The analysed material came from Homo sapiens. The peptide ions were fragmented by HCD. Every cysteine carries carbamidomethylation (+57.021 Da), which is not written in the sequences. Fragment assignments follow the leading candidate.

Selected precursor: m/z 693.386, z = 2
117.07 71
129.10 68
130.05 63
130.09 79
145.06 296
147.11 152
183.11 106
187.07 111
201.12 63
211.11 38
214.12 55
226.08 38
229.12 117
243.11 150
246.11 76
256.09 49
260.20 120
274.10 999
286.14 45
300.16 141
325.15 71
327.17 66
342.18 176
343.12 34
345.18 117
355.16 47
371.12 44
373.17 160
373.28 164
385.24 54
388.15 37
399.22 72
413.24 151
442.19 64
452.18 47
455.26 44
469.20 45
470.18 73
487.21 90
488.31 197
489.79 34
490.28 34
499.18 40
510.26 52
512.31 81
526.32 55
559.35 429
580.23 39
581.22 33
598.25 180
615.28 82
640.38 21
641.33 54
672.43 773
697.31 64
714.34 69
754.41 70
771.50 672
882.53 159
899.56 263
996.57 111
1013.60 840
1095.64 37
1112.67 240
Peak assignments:
ion	m/z
a2	117.07
y1-H2O	129.10
y1-NH3	130.09
b2	145.06
y1	147.11
internal GE	187.07
internal EV-CO	201.12
internal EV-H2O	211.11
internal VN	214.12
internal EV	229.12
internal NQ	243.11
a3	246.11
b3-H2O	256.09
y2	260.20
b3	274.10
internal GEV	286.14
internal IAD	300.16
internal VNQ	342.18
a4	345.18
b4-H2O	355.16
b4	373.17
y3	373.28
internal VIAD	399.22
internal IADL	413.24
internal NQVI	455.26
b5-H2O	469.20
b5-NH3	470.18
b5	487.21
y4	488.31
y5	559.35
b6-NH3	598.25
b6	615.28
y6	672.43
b7-NH3	697.31
b7	714.34
y7	771.50
y8-NH3	882.53
y8	899.56
y9-NH3	996.57
y9	1013.60
y10-NH3	1095.64
y10	1112.67
Likeliest peptide: SGEVNQVIADLIK (prob. 99%)
Modified residues: none; Molecular formula: C60H104N16O21; Calculated mass: 1384.7562 Da; Backbone bonds with an ion: 11 of 12; Protein's organism: Homo sapiens; Residues whose order the peaks leave open: S1-G2